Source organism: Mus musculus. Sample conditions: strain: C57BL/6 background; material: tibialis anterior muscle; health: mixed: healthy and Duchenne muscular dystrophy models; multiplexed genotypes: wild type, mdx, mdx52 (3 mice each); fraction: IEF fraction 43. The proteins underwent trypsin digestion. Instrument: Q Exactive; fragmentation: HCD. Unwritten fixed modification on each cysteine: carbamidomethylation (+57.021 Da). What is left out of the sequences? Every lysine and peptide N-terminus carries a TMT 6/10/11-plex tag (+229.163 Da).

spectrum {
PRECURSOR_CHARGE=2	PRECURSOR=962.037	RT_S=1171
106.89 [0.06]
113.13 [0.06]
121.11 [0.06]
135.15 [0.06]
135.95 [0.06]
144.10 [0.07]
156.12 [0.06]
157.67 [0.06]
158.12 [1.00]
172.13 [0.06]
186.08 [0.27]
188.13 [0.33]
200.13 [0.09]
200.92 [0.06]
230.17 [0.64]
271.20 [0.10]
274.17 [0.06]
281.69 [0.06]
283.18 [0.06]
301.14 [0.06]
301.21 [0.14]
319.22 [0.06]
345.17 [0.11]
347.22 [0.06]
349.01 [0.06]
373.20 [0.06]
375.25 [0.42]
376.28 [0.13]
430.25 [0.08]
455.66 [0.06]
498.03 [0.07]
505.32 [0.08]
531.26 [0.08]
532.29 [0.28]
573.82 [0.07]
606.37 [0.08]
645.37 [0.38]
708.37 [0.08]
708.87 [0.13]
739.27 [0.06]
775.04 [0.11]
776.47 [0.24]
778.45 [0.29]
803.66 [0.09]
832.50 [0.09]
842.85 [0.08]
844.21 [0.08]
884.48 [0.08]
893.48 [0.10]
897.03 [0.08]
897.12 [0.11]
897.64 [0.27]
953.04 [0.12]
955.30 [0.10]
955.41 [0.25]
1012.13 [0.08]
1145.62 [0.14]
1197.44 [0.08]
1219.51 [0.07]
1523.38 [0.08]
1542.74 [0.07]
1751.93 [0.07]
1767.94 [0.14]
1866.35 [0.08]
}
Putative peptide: AENEKDATTEK, probability 0.90
Monoisotopic mass: 1922.0565 Da
Explained intensity: 21%
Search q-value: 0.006
Species: Mus musculus
Residues the ladder does not order: N3-K5, A7-T8
Explained peaks: 376.28 y1, 505.32 y2, 606.37 y3, 778.45 y5, 893.48 y6, 301.21 b1, 430.25 b2, 1145.62 b6, 953.04 parent-H2O++, 230.17 tag ion